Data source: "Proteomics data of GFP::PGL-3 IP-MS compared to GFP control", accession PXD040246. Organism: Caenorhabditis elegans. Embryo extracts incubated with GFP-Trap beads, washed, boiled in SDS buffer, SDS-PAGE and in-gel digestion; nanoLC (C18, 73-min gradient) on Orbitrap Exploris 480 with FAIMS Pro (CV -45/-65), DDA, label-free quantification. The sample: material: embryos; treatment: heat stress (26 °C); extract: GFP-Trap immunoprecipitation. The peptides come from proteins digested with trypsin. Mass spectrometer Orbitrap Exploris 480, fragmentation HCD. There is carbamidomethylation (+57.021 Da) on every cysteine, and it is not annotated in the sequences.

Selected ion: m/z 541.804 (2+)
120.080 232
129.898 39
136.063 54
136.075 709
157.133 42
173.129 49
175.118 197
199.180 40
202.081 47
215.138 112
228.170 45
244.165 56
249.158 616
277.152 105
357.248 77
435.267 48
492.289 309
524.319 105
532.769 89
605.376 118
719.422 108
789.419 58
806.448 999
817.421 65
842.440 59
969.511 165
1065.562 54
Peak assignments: 175.12 (y1 +R) | 435.27 (y3 +FI) | 492.29 (y4 +G) | 605.38 (y5 +L) | 719.42 (y6 +N) | 806.45 (y7 +S) | 969.51 (y8 +Y) | 277.15 (b2 +LY) | 789.42 (y7-NH3) | 249.16 (a2) | 202.08 (int. SN) | 120.08 (immonium F) | 136.08 (immonium Y)
Call: LYSNLGFIR
Est. probability: 99%
Alternatives: none in contention
Formula: C51H79N13O13; Calculated monoisotopic mass: 1081.5920 Da; Share of listed intensity explained: 81%; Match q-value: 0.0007; From protein: N-terminal methionine N(alpha)-acetyltransferase NatC (natc-2, O16486); Taxon: Caenorhabditis elegans; Measured neutral mass: 1081.593 Da